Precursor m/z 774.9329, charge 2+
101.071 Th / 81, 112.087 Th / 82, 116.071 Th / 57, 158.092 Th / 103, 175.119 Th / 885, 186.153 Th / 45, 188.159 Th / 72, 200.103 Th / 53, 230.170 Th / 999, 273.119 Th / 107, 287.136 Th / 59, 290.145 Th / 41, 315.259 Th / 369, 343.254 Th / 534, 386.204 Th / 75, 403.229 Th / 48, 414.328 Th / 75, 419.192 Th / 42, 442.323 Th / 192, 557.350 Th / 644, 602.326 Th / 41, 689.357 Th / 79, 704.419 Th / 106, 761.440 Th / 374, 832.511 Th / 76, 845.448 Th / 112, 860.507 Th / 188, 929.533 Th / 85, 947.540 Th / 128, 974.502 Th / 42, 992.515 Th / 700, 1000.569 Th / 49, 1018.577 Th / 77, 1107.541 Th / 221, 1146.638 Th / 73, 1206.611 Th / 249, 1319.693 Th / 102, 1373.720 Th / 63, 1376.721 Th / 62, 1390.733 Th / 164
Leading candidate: [TMT6plex]-LVDFGVSAQLDR, probability 99%
Elemental formula: C66[13C]4H114N17[15N]O21
Calculated monoisotopic mass: 1547.8510 Da
Precursor mass error: +0.1 ppm
Share of listed intensity explained: 93%
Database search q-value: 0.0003
Neutral mass: 1547.851 Da
Residues whose order the peaks leave open: none
Identified fragments: 101.071 is imm Q; 112.087 is imm R-NH3; 158.092 is y1-NH3; 175.119 is y1; 200.103 is internal AQ; 230.170 is tag ion; 273.119 is y2-NH3; 287.136 is internal SAQ; 290.145 is y2; 315.259 is a1; 343.254 is b1; 386.204 is y3-NH3; 403.229 is y3; 414.328 is a2; 419.192 is internal VDFG; 442.323 is b2; 557.350 is b3; 602.326 is y5; 689.357 is y6; 704.419 is b4; 761.440 is b5; 832.511 is a6; 845.448 is y8; 860.507 is b6; 929.533 is b7-H2O; 947.540 is b7; 974.502 is y9-H2O; 992.515 is y9; 1000.569 is b8-H2O; 1018.577 is b8; 1107.541 is y10; 1146.638 is b9; 1206.611 is y11

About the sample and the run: Biological source: Homo sapiens. Peptides were produced with trypsin as the protease.